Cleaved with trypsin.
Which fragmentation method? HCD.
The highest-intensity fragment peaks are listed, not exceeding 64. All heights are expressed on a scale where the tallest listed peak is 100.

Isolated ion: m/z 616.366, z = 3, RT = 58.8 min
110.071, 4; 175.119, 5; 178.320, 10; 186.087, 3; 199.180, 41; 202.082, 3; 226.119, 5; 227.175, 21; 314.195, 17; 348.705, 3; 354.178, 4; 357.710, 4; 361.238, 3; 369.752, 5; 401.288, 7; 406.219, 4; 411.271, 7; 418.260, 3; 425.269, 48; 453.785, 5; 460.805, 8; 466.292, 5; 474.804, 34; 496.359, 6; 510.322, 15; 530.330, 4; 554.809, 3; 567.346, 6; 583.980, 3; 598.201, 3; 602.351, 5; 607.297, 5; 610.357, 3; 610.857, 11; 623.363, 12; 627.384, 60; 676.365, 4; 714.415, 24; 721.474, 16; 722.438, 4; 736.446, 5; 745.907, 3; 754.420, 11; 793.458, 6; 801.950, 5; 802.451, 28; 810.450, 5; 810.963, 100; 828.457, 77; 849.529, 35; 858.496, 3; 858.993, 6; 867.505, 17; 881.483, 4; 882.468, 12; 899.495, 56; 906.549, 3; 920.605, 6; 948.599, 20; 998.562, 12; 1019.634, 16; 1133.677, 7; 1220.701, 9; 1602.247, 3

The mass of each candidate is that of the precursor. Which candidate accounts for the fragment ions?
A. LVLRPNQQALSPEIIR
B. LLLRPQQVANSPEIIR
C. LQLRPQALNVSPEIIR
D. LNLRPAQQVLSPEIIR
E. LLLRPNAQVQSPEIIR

B

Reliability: very high
Peak assignments:
m/z 175.119: y1
m/z 186.087: internal-AN
m/z 199.180: a2
m/z 202.082: internal-NS
m/z 226.119: internal-PQ
m/z 227.175: b2
m/z 314.195: y5 2+
m/z 348.705: y6-H2O 2+
m/z 354.178: internal-PQQ
m/z 357.710: y6 2+
m/z 361.238: b6 2+
m/z 401.288: y3
m/z 406.219: y7-NH3 2+
m/z 425.269: b7 2+
m/z 466.292: b8-NH3 2+
m/z 474.804: b8 2+
m/z 496.359: b4
m/z 510.322: b9 2+
m/z 530.330: y4
m/z 554.809: y10-H2O 2+
m/z 567.346: b10 2+
m/z 602.351: b11-NH3 2+
m/z 610.357: parent-H2O 3+
m/z 610.857: b11 2+
m/z 627.384: y5
m/z 676.365: y12 2+
m/z 714.415: y6
m/z 721.474: b6
m/z 745.907: y13-NH3 2+
m/z 754.420: y13 2+
m/z 801.950: y14-H2O 2+
m/z 802.451: y14-NH3 2+
m/z 810.450: y7-H2O
m/z 810.963: y14 2+
m/z 828.457: y7
m/z 849.529: b7
m/z 858.496: y15-H2O 2+
m/z 858.993: y15-NH3 2+
m/z 867.505: y15 2+
m/z 881.483: y8-H2O
m/z 882.468: y8-NH3
m/z 899.495: y8
m/z 920.605: a8
m/z 948.599: b8
m/z 998.562: y9
m/z 1019.634: b9
m/z 1133.677: b10
m/z 1220.701: b11